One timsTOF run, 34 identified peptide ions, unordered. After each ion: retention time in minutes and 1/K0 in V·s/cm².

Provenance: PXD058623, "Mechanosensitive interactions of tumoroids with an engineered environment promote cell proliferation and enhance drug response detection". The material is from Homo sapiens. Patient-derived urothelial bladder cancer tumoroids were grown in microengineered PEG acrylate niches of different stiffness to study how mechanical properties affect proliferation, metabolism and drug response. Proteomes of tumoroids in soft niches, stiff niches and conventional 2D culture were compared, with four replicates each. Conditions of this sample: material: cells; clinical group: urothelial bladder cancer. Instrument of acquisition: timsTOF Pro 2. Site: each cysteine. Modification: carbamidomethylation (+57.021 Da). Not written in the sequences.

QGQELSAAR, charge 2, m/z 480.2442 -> 1/K0 0.762, RT 7.6 min
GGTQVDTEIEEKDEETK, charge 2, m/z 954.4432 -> 1/K0 1.130, RT 11.3 min
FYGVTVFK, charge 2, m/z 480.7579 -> 1/K0 0.803, RT 30.1 min
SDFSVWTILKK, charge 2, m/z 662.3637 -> 1/K0 0.931, RT 34.8 min
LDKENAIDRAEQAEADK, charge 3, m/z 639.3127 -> 1/K0 0.837, RT 13.2 min
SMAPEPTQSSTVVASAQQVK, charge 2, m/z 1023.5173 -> 1/K0 1.131, RT 19.0 min
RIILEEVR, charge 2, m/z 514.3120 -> 1/K0 0.838, RT 17.3 min
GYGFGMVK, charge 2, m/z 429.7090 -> 1/K0 0.758, RT 22.5 min
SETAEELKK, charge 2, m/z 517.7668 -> 1/K0 0.818, RT 6.2 min
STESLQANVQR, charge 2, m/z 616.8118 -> 1/K0 0.878, RT 10.8 min
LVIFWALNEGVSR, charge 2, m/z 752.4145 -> 1/K0 0.991, RT 41.2 min
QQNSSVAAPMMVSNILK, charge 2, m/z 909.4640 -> 1/K0 1.090, RT 34.1 min
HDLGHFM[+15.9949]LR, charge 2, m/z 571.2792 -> 1/K0 0.854, RT 15.6 min
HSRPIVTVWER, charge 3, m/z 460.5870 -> 1/K0 0.759, RT 17.4 min
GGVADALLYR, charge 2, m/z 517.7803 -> 1/K0 0.825, RT 27.7 min
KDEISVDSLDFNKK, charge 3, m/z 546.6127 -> 1/K0 0.814, RT 20.9 min
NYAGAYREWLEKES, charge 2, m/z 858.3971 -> 1/K0 1.083, RT 26.5 min
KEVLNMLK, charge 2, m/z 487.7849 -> 1/K0 0.802, RT 17.2 min
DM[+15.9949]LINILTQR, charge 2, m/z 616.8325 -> 1/K0 0.894, RT 34.5 min
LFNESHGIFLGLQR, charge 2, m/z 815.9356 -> 1/K0 1.055, RT 31.6 min
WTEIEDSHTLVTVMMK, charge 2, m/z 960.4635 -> 1/K0 1.148, RT 32.5 min
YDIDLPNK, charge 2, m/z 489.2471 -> 1/K0 0.789, RT 20.9 min
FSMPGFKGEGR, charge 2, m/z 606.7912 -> 1/K0 0.896, RT 21.8 min
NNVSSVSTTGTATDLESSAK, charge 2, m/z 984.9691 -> 1/K0 1.123, RT 16.4 min
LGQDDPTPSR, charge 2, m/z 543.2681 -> 1/K0 0.817, RT 7.9 min
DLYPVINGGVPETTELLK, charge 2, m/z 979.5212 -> 1/K0 1.152, RT 37.2 min
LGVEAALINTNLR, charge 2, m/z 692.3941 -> 1/K0 0.965, RT 31.9 min
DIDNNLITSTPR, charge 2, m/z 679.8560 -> 1/K0 0.928, RT 23.6 min
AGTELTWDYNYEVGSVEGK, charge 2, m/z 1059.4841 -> 1/K0 1.166, RT 31.8 min
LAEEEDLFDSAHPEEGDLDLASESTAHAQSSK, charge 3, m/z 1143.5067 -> 1/K0 1.134, RT 28.8 min
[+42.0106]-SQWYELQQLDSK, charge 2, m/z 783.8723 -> 1/K0 1.011, RT 35.9 min
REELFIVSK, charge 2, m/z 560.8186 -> 1/K0 0.847, RT 20.8 min
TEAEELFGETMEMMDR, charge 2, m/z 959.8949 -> 1/K0 1.091, RT 40.9 min
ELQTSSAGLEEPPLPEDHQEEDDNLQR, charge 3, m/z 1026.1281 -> 1/K0 1.025, RT 24.4 min